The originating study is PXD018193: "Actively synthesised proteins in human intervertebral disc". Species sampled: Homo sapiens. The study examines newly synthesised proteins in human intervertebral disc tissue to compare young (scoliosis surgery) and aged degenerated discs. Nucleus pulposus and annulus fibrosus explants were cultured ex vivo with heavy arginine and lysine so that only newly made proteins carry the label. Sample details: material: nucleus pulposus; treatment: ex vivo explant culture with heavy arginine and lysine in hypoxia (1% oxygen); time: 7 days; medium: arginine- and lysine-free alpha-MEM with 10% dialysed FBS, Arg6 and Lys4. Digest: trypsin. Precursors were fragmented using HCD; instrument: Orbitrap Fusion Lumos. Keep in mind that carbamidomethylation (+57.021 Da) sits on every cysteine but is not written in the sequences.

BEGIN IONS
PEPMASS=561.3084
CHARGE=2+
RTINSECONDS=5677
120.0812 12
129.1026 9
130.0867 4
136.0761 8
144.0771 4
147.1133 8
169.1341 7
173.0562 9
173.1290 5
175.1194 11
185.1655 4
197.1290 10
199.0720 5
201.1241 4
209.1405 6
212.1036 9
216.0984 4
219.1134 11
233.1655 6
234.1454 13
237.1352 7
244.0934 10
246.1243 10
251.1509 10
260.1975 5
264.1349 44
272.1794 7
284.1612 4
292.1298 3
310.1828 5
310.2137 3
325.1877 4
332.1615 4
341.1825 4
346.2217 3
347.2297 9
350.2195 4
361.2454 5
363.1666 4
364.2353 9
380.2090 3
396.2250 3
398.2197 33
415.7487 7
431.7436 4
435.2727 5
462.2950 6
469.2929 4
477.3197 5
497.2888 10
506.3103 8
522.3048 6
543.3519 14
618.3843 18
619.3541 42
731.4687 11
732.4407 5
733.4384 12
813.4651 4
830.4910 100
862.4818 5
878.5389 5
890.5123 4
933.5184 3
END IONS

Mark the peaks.
m/z 147.11: y1 +K
m/z 260.20: y2 +L
m/z 361.25: y3 +T
m/z 462.30: y4 +T
m/z 618.38: y6 +GV
m/z 731.47: y7 +L
m/z 878.54: y8 +F
m/z 173.06: b2 +DG
m/z 244.09: b3 +A
m/z 129.10: y1-H2O
m/z 130.09: y1-NH3
m/z 543.35: y5-H2O
m/z 272.18: y5-H2O(2+)
m/z 216.10: a3
m/z 120.08: Imm-F

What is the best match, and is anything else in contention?
DGAFLGVTTLK (prob. 0.90)

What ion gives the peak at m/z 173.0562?
The ion b2 accounts for m/z 173.0562: the first 2 residues (DG), charge 1+.